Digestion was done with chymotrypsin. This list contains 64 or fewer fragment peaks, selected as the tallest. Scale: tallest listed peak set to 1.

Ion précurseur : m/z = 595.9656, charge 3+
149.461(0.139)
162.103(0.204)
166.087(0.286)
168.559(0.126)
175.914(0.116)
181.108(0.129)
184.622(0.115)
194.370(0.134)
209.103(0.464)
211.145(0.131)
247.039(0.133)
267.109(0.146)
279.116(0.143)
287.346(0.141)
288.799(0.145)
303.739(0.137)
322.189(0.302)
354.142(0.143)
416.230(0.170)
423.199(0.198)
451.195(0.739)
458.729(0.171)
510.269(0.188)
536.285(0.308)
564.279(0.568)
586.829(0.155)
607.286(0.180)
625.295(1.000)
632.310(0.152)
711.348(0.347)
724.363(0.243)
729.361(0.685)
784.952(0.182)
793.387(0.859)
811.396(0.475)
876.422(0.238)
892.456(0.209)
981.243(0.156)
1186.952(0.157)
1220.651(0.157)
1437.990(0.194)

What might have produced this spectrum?
1) HAISTDVSVFPSEHIF: very high, 99%

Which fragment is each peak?
166.087 = y1; 416.230 = y3; 632.310 = y5; 729.361 = y6; 876.422 = y7; 209.103 = b2; 322.189 = b3; 510.269 = b5; 625.295 = b6; 724.363 = b7; 811.396 = b8; 711.348 = y6-18; 607.286 = b6-18; 793.387 = b8-18; 892.456 = b9-18; 181.108 = a2; 267.109 = internal EH; 354.142 = internal SEH; 451.195 = internal PSEH; 564.279 = internal PSEHI

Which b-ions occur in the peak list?
b2, b3, b5, b6, b7 and b8.

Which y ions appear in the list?
y1, y3, y5, y6 and y7.

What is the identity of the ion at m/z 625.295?
What appears at m/z 625.295 is b6, namely the first 6 residues (HAISTD), charge 1+.

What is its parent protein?
Methylosome subunit pICln (icln-1, G5EG22), residues 63 to 78.